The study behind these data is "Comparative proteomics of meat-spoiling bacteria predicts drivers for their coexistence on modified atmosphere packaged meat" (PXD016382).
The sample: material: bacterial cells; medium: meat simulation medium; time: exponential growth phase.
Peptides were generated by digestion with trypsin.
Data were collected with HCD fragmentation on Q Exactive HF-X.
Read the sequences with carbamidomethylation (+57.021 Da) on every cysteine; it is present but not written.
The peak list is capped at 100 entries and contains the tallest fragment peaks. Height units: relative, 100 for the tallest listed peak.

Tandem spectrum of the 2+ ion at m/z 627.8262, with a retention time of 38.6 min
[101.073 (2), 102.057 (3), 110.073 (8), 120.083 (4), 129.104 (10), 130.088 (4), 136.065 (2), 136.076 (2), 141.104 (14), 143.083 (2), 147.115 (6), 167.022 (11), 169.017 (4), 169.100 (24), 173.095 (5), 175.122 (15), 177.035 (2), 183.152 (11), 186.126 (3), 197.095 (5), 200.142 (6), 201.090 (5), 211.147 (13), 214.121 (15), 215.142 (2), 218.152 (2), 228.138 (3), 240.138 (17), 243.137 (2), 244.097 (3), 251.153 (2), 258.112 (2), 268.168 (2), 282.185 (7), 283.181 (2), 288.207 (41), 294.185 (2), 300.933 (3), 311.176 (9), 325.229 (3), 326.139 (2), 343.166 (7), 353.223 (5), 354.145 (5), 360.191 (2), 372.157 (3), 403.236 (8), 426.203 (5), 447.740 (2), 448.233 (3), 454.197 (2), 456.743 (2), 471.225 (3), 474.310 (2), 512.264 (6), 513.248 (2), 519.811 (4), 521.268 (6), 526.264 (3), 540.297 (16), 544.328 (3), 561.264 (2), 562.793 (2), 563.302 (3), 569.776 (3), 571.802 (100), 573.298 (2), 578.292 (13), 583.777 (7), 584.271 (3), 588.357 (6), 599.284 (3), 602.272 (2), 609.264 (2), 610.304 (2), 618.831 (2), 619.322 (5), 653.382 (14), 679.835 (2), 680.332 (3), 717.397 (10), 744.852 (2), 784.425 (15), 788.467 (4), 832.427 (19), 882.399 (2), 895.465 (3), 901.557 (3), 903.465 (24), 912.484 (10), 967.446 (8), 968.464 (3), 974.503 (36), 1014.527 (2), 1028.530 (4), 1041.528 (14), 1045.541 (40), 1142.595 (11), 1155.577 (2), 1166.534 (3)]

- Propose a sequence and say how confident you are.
  VNEQMLHDLR
Match confidence: 99%

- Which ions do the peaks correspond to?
  101.073 [Imm-Q], 102.057 [Imm-E], 110.073 [Imm-H], 175.122 [y1], 186.126 [a2], 197.095 [b2-NH3], 214.121 [b2], 288.207 [y2], 326.139 [b3-NH3], 343.166 [b3], 354.145 [internal NEQ-H2O], 372.157 [internal NEQ], 403.236 [y3], 447.740 [y7-H2O²⁺], 448.233 [y7-NH3²⁺], 454.197 [b4-NH3], 456.743 [y7²⁺], 471.225 [b4], 512.264 [y8-H2O²⁺], 521.268 [y8²⁺], 540.297 [y4], 569.776 [y9-NH3²⁺], 578.292 [y9²⁺], 602.272 [b5], 653.382 [y5], 784.425 [y6], 895.465 [y7-NH3], 912.484 [y7], 967.446 [b8], 1041.528 [y8], 1155.577 [y9]
Probable second peptide in the scan: IPAAADENSLVR [z=2] - 211.147 [b2], 282.185 [b3], 353.223 [b4], 474.310 [y4], 588.357 [y5], 717.397 [y6], 832.427 [y7], 903.465 [y8], 974.503 [y9], 1045.541 [y10], 1142.595 [y11]